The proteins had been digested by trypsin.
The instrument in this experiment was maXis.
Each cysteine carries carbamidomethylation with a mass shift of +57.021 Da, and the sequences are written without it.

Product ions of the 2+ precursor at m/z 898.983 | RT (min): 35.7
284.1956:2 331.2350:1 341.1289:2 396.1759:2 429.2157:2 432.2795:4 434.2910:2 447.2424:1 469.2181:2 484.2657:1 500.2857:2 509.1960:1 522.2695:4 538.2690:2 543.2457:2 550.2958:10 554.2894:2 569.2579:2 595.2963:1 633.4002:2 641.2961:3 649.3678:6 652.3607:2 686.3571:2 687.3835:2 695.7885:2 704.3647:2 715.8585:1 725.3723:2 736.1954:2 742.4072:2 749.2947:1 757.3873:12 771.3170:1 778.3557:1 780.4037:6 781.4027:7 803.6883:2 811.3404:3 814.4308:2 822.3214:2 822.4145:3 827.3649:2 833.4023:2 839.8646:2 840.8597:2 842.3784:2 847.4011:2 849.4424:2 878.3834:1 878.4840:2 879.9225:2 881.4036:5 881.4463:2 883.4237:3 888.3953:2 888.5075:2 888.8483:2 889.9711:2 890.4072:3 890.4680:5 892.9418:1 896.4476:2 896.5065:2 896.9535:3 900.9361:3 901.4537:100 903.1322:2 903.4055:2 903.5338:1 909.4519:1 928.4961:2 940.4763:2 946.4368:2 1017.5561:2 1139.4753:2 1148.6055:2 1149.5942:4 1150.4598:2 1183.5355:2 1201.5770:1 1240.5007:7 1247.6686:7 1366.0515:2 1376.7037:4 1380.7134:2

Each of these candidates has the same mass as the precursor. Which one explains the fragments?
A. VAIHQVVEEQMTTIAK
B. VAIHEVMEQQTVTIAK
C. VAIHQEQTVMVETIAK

B fits best.

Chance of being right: 99%
Assignments: y3 = 331.2350, y4 = 432.2795, y8 = 888.5075, y9 = 1017.5561, y10 = 1148.6055, y11 = 1247.6686, y12 = 1376.7037, y13++ = 757.3873, y15++ = 849.4424, b3 = 284.1956, b5 = 550.2958, b6 = 649.3678, b7 = 780.4037, b8 = 909.4519, y9-H2O++ = 500.2857, b14-H2O++ = 781.4027, p-H2O++ = 889.9711, p-NH3++ = 890.4680